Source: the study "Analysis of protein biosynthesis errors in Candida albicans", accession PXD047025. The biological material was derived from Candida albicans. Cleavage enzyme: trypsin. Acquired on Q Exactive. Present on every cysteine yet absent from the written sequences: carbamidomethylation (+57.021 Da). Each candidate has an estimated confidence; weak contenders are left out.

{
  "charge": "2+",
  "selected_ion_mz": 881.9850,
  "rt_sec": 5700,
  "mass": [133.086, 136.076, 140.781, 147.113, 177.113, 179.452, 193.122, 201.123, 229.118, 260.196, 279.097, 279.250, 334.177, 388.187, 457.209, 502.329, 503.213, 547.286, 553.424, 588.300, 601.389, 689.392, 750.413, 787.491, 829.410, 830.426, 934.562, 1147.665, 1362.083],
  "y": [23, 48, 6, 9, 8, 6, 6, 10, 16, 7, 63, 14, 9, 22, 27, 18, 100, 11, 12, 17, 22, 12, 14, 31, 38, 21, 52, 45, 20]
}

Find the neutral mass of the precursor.
1761.955 Da, from (m/z − 1.00728) × 2.

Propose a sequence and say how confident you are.
(-17.03)-QLYDINVFSVVELIK, near certain

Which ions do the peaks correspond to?
136.076 [imm. Y], 147.113 [y1], 201.123 [internal DI-CO], 229.118 [internal DI], 260.196 [y2], 279.097 [internal YD], 334.177 [internal VFS], 388.187 [b3], 502.329 [y4], 503.213 [b4], 601.389 [y5], 787.491 [y7], 829.410 [b7], 934.562 [y8], 1147.665 [y10]

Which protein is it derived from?
Fma1p (FMA1, A0A1D8PDA4), residues 105 to 119.